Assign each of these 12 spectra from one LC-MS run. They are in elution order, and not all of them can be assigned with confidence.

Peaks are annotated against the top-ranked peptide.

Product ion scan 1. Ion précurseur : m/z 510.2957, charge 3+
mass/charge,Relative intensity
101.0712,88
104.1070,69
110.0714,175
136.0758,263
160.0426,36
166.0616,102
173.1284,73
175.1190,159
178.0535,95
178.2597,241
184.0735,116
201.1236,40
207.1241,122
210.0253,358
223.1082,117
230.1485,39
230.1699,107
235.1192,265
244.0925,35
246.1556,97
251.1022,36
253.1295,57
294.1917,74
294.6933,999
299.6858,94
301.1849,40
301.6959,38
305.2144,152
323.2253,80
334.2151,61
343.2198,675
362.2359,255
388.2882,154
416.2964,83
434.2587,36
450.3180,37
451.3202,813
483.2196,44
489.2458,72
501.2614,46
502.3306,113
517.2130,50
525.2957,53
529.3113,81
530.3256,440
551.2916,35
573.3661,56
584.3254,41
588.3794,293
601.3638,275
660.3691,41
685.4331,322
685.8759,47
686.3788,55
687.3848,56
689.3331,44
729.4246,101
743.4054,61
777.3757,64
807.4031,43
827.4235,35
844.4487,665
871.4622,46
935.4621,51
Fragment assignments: {"451.3202": "y1 +K[+304.2071]", "588.3794": "y2 +H", "294.6933": "y2^2", "685.4331": "y3 +P", "343.2198": "y3^2", "584.3254": "y8^2", "362.2359": "b1 +[+304.2071]-G", "530.3256": "b3 +PA", "601.3638": "b4 +A", "729.4246": "b5 +Q", "844.4487": "b6 +D", "827.4235": "b6-NH3", "502.3306": "a3", "573.3661": "a4", "207.1241": "internal PH-CO", "235.1192": "internal PH", "244.0925": "internal QD", "483.2196": "internal PAAQD", "101.0712": "imm. Q", "110.0714": "imm. H", "305.2144": "whole tag"}
Leading candidate: [+304.2071]-GPAAQDPHK[+304.2071] (confidence 0.99)

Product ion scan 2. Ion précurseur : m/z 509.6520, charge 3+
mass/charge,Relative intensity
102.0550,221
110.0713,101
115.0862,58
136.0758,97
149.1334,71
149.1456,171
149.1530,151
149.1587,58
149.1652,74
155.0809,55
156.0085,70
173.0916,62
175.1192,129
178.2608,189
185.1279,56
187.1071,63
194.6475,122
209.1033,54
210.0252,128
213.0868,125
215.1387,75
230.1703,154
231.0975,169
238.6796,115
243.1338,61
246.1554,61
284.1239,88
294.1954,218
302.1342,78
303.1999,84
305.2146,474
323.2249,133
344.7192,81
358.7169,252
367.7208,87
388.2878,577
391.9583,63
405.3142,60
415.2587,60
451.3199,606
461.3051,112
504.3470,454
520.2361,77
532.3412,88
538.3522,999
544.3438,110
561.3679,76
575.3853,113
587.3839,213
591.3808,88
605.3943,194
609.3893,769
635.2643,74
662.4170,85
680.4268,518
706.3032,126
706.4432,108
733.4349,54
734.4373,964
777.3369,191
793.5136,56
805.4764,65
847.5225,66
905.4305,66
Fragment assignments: {"451.3199": "y1 +K[+304.2071]", "538.3522": "y2 +S", "609.3893": "y3 +A", "680.4268": "y4 +A", "793.5136": "y5 +I", "504.3470": "b2 +K[+304.2071]A", "605.3943": "b3 +T", "303.1999": "b3^2", "734.4373": "b4 +E", "367.7208": "b4^2", "847.5225": "b5 +I", "591.3808": "y3-H2O", "662.4170": "y4-H2O", "587.3839": "b3-H2O", "294.1954": "b3-H2O^2", "358.7169": "b4-H2O^2", "415.2587": "b5-H2O^2", "405.3142": "a1", "706.4432": "a4", "155.0809": "internal AT-H2O", "173.0916": "internal AT", "185.1279": "internal IA", "213.0868": "internal TE-H2O", "215.1387": "internal EI-CO", "231.0975": "internal TE", "243.1338": "internal EI", "284.1239": "internal ATE-H2O", "302.1342": "internal ATE", "102.0550": "imm. E", "305.2146": "whole tag"}
Leading candidate: K[+304.2071]ATEIAASK[+304.2071] (confidence 0.95)

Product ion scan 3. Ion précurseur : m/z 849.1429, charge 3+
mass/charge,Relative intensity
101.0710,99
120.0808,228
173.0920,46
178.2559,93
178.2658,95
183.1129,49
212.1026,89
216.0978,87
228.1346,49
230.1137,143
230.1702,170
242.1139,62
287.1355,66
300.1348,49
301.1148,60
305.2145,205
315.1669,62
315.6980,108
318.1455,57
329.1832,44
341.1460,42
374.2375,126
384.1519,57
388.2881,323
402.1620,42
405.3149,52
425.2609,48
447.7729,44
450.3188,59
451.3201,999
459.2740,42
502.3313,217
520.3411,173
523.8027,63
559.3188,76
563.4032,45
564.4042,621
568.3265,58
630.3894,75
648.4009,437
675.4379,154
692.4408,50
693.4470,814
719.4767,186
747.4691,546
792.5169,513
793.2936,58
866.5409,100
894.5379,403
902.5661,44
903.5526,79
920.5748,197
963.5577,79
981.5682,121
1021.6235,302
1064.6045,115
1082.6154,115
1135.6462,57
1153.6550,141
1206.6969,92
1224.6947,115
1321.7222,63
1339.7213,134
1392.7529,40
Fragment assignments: {"451.3201": "y1 +K[+304.2071]", "564.4042": "y2 +I", "693.4470": "y3 +E", "792.5169": "y4 +V", "920.5748": "y5 +Q", "1021.6235": "y6 +T", "1206.6969": "y8 +GQ", "1321.7222": "y9 +D", "520.3411": "b2 +K[+304.2071]S", "648.4009": "b3 +Q", "747.4691": "b4 +V", "374.2375": "b4^2", "894.5379": "b5 +F", "447.7729": "b5^2", "981.5682": "b6 +S", "1082.6154": "b7 +T", "1153.6550": "b8 +A", "1224.6947": "b9 +A", "1339.7213": "b10 +D", "675.4379": "y3-H2O", "902.5661": "y5-H2O", "903.5526": "y5-NH3", "502.3313": "b2-H2O", "630.3894": "b3-H2O", "315.6980": "b3-H2O^2", "963.5577": "b6-H2O", "1064.6045": "b7-H2O", "1135.6462": "b8-H2O", "568.3265": "b8-H2O^2", "405.3149": "a1", "719.4767": "a4", "866.5409": "a5", "173.0920": "internal TA", "212.1026": "internal QT-H2O", "216.0978": "internal SQ", "228.1346": "internal QV", "230.1137": "internal QT", "287.1355": "internal GQT", "301.1148": "internal DGQ", "315.1669": "internal SQV", "329.1832": "internal TQV", "402.1620": "internal DGQT", "101.0710": "imm. Q", "120.0808": "imm. F", "305.2145": "whole tag"}
Leading candidate: K[+304.2071]SQVFSTAADGQTQVEIK[+304.2071] (confidence 0.99)

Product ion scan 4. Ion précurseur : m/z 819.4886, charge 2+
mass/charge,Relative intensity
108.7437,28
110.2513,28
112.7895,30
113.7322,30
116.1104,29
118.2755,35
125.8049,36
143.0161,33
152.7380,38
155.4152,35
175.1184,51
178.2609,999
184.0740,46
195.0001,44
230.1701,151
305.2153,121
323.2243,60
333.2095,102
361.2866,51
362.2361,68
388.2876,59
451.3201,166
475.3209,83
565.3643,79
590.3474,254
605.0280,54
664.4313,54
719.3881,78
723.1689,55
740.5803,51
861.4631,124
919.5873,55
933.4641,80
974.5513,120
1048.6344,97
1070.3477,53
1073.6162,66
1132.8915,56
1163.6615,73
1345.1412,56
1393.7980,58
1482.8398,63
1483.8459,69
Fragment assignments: {"451.3201": "y1 +K[+304.2071]", "565.3643": "y2 +N", "664.4313": "y3 +V", "919.5873": "y6 +AAI", "1048.6344": "y7 +E", "1163.6615": "y8 +N[+0.9840]", "362.2361": "b1 +[+304.2071]-G", "475.3209": "b2 +L", "590.3474": "b3 +N[+0.9840]", "719.3881": "b4 +E", "861.4631": "b6 +AA", "974.5513": "b7 +I", "1073.6162": "b8 +V", "305.2153": "whole tag"}
Leading candidate: [+304.2071]-GLN[+0.9840]EAAIVNK[+304.2071] (confidence 0.99)

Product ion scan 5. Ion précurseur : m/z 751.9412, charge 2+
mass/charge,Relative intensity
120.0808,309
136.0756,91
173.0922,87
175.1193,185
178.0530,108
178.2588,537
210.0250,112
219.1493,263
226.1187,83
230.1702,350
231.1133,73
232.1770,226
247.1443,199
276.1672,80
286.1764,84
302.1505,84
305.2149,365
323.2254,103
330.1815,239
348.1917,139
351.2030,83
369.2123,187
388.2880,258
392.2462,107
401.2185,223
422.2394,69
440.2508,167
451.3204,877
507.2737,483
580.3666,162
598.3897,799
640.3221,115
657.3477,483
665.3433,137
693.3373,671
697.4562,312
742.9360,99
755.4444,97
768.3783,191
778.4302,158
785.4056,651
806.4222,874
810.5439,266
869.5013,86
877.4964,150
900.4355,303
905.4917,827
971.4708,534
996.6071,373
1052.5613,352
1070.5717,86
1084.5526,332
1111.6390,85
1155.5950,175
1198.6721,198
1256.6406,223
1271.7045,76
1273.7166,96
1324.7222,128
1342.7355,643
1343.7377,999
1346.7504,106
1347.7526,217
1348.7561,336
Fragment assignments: {"451.3204": "y1 +K[+304.2071]", "598.3897": "y2 +F", "697.4562": "y3 +V", "810.5439": "y4 +L", "996.6071": "y6 +GE", "1111.6390": "y7 +D", "392.2462": "b1 +[+304.2071]-S", "507.2737": "b2 +D", "693.3373": "b4 +GE", "806.4222": "b5 +L", "905.4917": "b6 +V", "1052.5613": "b7 +F", "665.3433": "a4", "778.4302": "a5", "877.4964": "a6", "742.9360": "prec-H2O^2", "120.0808": "imm. F", "305.2149": "whole tag"}
Leading candidate: [+304.2071]-SDGELVFK[+304.2071] (confidence 0.99)

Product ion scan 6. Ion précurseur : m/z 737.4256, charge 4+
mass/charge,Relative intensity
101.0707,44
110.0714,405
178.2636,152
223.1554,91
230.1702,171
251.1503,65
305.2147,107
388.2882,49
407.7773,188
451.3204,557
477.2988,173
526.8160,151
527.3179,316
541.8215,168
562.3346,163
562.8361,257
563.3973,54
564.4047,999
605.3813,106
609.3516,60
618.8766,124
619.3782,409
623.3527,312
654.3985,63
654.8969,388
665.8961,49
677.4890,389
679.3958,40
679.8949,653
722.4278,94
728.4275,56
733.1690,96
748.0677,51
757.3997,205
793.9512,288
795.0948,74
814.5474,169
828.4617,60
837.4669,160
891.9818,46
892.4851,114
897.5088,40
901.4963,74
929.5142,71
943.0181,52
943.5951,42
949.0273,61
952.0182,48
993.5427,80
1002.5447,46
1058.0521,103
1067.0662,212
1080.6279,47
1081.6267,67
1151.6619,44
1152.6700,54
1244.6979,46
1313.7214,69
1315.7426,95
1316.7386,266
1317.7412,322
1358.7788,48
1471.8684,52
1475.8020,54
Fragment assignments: {"451.3204": "y1 +K[+304.2071]", "564.4047": "y2 +I", "677.4890": "y3 +I", "814.5474": "y4 +H", "407.7773": "y4^2", "943.5951": "y5 +E", "1475.8020": "y10", "477.2988": "b3^2 +[+304.2071]-TK[+304.2071]D", "541.8215": "b4^2 +E", "623.3527": "b5^2 +Y", "1358.7788": "b6 +L", "679.8949": "b6^2", "1471.8684": "b7 +I", "793.9512": "b8^2 +N[+0.9840]", "837.4669": "b9^2 +S", "901.4963": "b10^2 +Q", "952.0182": "b11^2 +T", "1002.5447": "b12^2 +T", "1067.0662": "b13^2 +E", "757.3997": "b14^3 +H", "795.0948": "b15^3 +I", "828.4617": "b9-H2O^2", "892.4851": "b10-H2O^2", "943.0181": "b11-H2O^2", "993.5427": "b12-H2O^2", "1058.0521": "b13-H2O^2", "733.1690": "prec-NH3^4", "223.1554": "internal HI-CO", "251.1503": "internal HI", "101.0707": "imm. Q", "110.0714": "imm. H", "305.2147": "whole tag"}
Leading candidate: [+304.2071]-TK[+304.2071]DEYLIN[+0.9840]SQTTEHIIK[+304.2071] (confidence 0.98)

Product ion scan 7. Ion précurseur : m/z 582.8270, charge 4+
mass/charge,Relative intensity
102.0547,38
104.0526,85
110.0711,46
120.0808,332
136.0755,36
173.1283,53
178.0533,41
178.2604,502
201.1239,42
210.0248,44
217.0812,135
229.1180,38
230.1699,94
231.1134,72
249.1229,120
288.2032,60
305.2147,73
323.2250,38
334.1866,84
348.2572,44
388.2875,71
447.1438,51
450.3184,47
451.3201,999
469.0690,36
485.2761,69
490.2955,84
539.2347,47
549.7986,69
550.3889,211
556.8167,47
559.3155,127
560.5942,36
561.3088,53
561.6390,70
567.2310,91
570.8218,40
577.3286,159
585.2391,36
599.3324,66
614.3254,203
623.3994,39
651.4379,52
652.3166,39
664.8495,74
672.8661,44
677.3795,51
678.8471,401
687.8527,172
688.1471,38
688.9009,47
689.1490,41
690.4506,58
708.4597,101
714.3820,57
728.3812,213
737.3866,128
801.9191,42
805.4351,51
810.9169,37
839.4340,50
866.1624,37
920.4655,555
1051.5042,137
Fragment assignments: {"451.3201": "y1 +K[+304.2071]", "550.3889": "y2 +V", "651.4379": "y3 +T", "708.4597": "y4 +G", "585.2391": "b6", "687.8527": "b10^2", "737.3866": "b11^2 +V", "810.9169": "b12^2 +F", "839.4340": "b13^2 +G", "690.4506": "y4-H2O", "567.2310": "b6-H2O", "556.8167": "b8-H2O^2", "614.3254": "b9-H2O^2", "678.8471": "b10-H2O^2", "728.3812": "b11-H2O^2", "801.9191": "b12-H2O^2", "102.0547": "a1", "249.1229": "a2", "173.1283": "internal TV-CO", "201.1239": "internal TV", "229.1180": "internal EV", "677.3795": "internal K[+304.2071]DE", "110.0711": "imm. H", "120.0808": "imm. F", "305.2147": "whole tag"}
Leading candidate: EFGGGHIK[+304.2071]DEVFGTVK[+304.2071] (confidence 0.90)

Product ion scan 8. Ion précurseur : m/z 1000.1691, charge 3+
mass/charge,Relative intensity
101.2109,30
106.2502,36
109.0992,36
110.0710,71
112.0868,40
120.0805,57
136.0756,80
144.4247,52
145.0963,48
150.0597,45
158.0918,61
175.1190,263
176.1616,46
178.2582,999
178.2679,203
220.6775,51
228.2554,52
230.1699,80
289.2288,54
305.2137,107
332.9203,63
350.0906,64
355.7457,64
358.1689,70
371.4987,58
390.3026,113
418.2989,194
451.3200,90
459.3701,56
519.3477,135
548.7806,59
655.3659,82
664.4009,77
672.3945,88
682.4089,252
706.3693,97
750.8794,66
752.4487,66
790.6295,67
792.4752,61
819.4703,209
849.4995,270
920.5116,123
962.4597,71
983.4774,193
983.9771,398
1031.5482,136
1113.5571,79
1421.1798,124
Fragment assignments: {"175.1190": "y1 +R", "672.3945": "y5", "920.5116": "y7 +FT", "983.4774": "y17^2", "418.2989": "b1 +[+304.2071]-I", "519.3477": "b2 +T", "682.4089": "b3 +Y", "819.4703": "b4 +H", "1031.5482": "b6 +PD", "158.0918": "y1-NH3", "655.3659": "y5-NH3", "664.4009": "b3-H2O", "390.3026": "a1", "110.0710": "imm. H", "112.0868": "imm. R-NH3", "120.0805": "imm. F", "136.0756": "imm. Y", "305.2137": "whole tag", "983.9771": "y17^2 13C"}
Leading candidate: [+304.2071]-ITYHPDGPEGQAYEVDFTPPFRR picked at isotope +2 (confidence 0.90)

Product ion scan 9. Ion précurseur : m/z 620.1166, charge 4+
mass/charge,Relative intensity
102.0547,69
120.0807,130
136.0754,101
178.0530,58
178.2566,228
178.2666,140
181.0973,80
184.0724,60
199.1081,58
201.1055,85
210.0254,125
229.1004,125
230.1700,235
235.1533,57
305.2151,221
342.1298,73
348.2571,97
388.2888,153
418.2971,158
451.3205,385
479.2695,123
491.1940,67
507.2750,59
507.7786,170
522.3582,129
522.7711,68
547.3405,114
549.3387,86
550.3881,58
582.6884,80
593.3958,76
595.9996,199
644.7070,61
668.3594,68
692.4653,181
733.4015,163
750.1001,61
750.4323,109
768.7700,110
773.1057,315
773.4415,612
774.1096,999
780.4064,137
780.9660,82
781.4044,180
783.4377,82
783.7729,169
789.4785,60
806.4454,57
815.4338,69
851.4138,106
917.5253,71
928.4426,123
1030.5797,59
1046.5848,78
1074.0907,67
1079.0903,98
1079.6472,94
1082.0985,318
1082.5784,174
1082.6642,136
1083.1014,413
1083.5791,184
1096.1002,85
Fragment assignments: {"451.3205": "y1 +K[+304.2071]", "522.3582": "y2 +A", "593.3958": "y3 +A", "692.4653": "y4 +V", "780.9660": "y9^2", "1030.5797": "y14^2", "418.2971": "b1 +[+304.2071]-L", "547.3405": "b2 +E", "733.4015": "b4 +GE", "917.5253": "b6 +LA", "789.4785": "y5-H2O", "102.0547": "imm. E", "305.2151": "whole tag"}
Leading candidate: [+304.2071]-LEGELALADK[+304.2071]DVAAK[+304.2071] plus a sodium ion in place of a proton (+21.982 Da), site not determined (confidence 0.90)

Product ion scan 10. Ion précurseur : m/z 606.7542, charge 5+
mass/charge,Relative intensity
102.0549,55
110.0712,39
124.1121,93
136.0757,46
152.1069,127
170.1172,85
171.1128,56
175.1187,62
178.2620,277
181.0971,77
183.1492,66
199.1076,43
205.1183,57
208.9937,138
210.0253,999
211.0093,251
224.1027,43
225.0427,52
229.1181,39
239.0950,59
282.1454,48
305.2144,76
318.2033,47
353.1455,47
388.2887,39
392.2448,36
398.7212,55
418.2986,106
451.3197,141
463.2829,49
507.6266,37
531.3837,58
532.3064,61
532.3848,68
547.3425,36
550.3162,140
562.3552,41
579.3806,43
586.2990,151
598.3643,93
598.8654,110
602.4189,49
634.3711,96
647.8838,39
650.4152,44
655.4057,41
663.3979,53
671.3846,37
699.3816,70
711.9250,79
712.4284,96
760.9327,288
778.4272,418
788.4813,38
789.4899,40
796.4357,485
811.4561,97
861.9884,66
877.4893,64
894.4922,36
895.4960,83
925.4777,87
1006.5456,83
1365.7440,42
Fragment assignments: {"451.3197": "y1 +K[+304.2071]", "579.3806": "y2 +Q", "650.4152": "y3 +A", "418.2986": "b1 +[+304.2071]-L", "547.3425": "b2 +E", "634.3711": "b3 +S", "598.3643": "b5^2 +EK[+304.2071]", "711.9250": "b7^2 +LN", "562.3552": "y2-NH3", "102.0549": "imm. E", "305.2144": "whole tag", "598.8654": "b5^2 13C", "712.4284": "b7^2 13C"}
Leading candidate: [+304.2071]-LESEK[+304.2071]LNVAEVTQSEIAQK[+304.2071] picked at isotope +1 (confidence 0.85)

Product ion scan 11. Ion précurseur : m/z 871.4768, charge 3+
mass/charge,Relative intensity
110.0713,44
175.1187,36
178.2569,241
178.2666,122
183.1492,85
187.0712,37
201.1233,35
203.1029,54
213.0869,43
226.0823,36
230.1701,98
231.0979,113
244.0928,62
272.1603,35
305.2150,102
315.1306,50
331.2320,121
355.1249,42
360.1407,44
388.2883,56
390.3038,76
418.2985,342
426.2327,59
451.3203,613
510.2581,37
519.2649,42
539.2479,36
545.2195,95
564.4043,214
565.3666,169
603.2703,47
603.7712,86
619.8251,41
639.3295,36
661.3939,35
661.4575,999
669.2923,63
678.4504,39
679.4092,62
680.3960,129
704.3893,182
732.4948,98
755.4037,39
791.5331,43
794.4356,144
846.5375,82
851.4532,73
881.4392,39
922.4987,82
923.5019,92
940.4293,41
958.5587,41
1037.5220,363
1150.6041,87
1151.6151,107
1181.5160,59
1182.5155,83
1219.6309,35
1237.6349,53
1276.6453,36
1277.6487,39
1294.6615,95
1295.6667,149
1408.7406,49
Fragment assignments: {"451.3203": "y1 +K[+304.2071]", "564.4043": "y2 +L", "661.4575": "y3 +P", "331.2320": "y3^2", "732.4948": "y4 +A", "846.5375": "y5 +N", "418.2985": "b1 +[+304.2071]-I", "565.3666": "b2 +F", "679.4092": "b3 +N", "794.4356": "b4 +N[+0.9840]", "851.4532": "b5 +G", "922.4987": "b6 +A", "1037.5220": "b7 +D", "1150.6041": "b8 +L", "1237.6349": "b9 +S", "1294.6615": "b10 +G", "958.5587": "y6-NH3", "661.3939": "b3-H2O", "1219.6309": "b9-H2O", "1276.6453": "b10-H2O", "390.3038": "a1", "187.0712": "internal AD", "201.1233": "internal LS", "203.1029": "internal TE-CO", "213.0869": "internal TE-H2O", "226.0823": "internal EN-H2O", "231.0979": "internal TE", "244.0928": "internal EN", "272.1603": "internal GIT", "315.1306": "internal ENA", "360.1407": "internal TEE", "305.2150": "whole tag", "923.5019": "b6 13C", "1151.6151": "b8 13C", "1277.6487": "b10-H2O 13C", "1295.6667": "b10 13C"}
Leading candidate: [+304.2071]-IFNN[+0.9840]GADLSGITEENAPLK[+304.2071] (confidence 0.75) or [+304.2071]-IFN[+0.9840]NGADLSGITEENAPLK[+304.2071] (confidence 0.25)
These differ only in where the modification sits.

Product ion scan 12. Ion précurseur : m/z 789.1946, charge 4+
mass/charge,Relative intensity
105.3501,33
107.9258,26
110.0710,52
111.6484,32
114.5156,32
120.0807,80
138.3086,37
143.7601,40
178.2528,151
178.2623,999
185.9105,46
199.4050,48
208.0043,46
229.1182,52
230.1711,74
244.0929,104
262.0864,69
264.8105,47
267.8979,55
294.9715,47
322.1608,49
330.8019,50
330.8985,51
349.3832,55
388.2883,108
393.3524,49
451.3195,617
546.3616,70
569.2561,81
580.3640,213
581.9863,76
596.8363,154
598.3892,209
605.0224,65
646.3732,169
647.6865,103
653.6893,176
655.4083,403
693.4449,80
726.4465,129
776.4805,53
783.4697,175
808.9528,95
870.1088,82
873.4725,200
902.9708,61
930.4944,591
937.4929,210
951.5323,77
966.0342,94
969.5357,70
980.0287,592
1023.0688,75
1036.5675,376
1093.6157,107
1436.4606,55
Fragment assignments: {"451.3195": "y1 +K[+304.2071]", "598.3892": "y2 +F", "655.4083": "y3 +G", "726.4465": "y4 +A", "783.4697": "y5 +G", "969.5357": "y7 +GE", "546.3616": "b3 +[+304.2071]-GIA", "937.4929": "b6 +FED", "1036.5675": "b7 +V", "596.8363": "b8^2 +R", "646.3732": "b9^2 +V", "808.9528": "b11^2 +PK[+100.0160]", "873.4725": "b12^2 +E", "930.4944": "b13^2 +N", "980.0287": "b14^2 +V", "653.6893": "b14^3", "951.5323": "y7-H2O", "244.0929": "internal EN", "569.2561": "internal PK[+100.0160]EN", "120.0807": "imm. F"}
Leading candidate: [+304.2071]-GIAFEDVRVPK[+100.0160]ENVLIGEGAGFK[+304.2071] (confidence 0.85)

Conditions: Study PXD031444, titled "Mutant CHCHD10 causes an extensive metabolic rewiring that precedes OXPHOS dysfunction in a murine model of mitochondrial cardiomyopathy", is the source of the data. The sample originates from Mus musculus. Sample details: material: heart. The proteins underwent trypsin digestion. Acquisition: HCD on Orbitrap Fusion Lumos.